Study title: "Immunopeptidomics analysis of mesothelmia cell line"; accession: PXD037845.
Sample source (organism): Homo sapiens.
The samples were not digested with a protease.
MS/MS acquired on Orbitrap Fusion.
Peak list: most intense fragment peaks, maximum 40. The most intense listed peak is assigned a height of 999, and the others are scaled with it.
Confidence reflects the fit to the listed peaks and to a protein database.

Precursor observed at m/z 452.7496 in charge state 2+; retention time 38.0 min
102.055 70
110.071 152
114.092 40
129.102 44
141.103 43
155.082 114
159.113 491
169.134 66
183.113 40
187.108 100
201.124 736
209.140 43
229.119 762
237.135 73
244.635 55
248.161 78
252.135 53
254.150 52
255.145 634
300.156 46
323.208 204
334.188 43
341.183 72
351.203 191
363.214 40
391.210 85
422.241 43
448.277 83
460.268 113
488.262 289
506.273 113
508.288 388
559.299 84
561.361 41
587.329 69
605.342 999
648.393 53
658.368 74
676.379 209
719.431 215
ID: VEAPGPVHV
Certainty: high, 99%
Close rivals: n/a
Mods: none; Explained intensity: 69%; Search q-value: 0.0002; Organism: Homo sapiens; Neutral mass: 903.485 Da; Order not fixed by the main ion series: V1-E2, G5-V7, H8-V9
Fragment assignments:
y2 255.145
y5 508.288
y6 605.342
y7 676.379
b2 229.119
b3 300.156
y2-H2O 237.135
a2 201.124
PG internal 155.082
PGP internal 252.135
GPV internal 254.150
PVH internal 334.188
PGPV internal 351.203
GPVH internal 391.210
PGPVH internal 488.262
imm E 102.055
imm H 110.071